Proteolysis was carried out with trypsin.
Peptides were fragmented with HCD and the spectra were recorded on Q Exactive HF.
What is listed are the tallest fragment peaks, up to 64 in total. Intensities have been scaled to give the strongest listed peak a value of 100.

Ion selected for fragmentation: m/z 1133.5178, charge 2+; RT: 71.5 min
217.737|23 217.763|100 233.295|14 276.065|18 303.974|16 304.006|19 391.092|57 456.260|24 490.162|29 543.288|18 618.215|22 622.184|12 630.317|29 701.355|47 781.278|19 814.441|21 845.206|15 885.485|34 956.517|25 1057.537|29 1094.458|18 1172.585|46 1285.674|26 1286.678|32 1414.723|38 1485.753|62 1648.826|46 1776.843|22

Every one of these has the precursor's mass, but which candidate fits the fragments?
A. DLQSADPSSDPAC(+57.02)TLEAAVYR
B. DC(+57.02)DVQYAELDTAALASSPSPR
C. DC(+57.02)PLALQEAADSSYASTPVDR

Choice B, DC(+57.02)DVQYAELDTAALASSPSPR.

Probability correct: 99%
Interpreted peaks:
1485.753	y15
391.092	b3
701.355	y7
1172.585	y12
1648.826	y16
1414.723	y14
885.485	y9
1286.678	y13 M+1
630.317	y6
490.162	b4
1285.674	y13
956.517	y10
456.260	y4
618.215	b5
1776.843	y17
814.441	y8
781.278	b6
276.065	b2
1094.458	b9
543.288	y5